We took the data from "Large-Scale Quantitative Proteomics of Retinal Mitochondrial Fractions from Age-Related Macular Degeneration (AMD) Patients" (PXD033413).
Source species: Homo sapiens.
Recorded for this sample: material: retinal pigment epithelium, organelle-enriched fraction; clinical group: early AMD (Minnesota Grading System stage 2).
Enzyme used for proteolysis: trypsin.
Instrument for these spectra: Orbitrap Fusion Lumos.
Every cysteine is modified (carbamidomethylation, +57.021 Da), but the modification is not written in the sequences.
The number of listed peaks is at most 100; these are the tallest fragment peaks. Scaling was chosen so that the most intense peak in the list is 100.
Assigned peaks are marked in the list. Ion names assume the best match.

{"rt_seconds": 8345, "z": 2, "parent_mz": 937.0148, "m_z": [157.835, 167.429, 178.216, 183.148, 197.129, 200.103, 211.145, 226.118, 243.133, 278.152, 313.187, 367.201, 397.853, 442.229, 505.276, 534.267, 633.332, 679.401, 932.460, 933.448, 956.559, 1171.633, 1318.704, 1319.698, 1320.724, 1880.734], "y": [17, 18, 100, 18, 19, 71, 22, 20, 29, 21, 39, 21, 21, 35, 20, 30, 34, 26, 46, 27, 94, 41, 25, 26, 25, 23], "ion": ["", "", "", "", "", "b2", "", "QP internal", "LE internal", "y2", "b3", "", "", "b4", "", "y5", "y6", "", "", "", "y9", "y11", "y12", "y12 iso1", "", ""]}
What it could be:
1. AQLELFSQPLLVANAMK	0.99
Modified residues: none
Elemental formula: C85H141N21O24S
Calculated mass: 1872.0179 Da
Error: -1.5 ppm
Backbone bonds with an ion: 9 of 16
Protein: Hyccin 2 (HYCC2, Q8IXS8)
Taxon: Homo sapiens
Residues whose order the peaks leave open: A1-Q2, S7-Q8, P9-L11, A13-A15, M16-K17